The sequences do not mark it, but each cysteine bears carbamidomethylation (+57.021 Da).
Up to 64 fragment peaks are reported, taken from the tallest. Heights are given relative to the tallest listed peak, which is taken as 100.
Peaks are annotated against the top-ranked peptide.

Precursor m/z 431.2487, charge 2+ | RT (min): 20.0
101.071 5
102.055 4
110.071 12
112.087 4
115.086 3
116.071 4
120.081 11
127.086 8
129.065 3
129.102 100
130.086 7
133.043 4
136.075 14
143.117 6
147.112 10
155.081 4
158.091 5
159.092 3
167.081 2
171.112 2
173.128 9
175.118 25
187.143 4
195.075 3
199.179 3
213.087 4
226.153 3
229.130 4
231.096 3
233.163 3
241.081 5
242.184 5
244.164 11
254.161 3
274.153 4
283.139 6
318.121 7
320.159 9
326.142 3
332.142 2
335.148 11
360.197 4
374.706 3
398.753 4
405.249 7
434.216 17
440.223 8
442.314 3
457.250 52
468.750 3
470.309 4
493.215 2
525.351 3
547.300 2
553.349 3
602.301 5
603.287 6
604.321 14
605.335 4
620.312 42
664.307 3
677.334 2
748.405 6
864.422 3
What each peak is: y1+ +R at 175.118, y3+ +GQ at 360.197, y4+ +P at 457.250, y4++ at 229.130, y5+ +Y at 620.312, y6+ +K at 748.405, y6++ at 374.706, b2+ +IK at 242.184, b3+ +Y at 405.249, y1-NH3+ at 158.091, y4-NH3+ at 440.223, y5-NH3+ at 603.287, internal-PGQ at 283.139, immonium Q at 101.071, immonium R-NH3 at 112.087, immonium Y at 136.075
Proposed sequence: IKYPGQR (prob. 98%)
Molecular formula: C39H64N12O10
Error: -4.6 ppm
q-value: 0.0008
Source protein: Carbonic anhydrase 6 (CA6, P23280)
Position in protein: 187-193
Protein's organism: Homo sapiens
Precursor neutral mass: 860.483 Da
Residues whose order the peaks leave open: G5-Q6

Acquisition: The study covers Mycobacterium tuberculosis and Homo sapiens. Sample details: extract: FASP tryptic digest. Protein cleavage by trypsin. Instrument and fragmentation method: Q Exactive, HCD.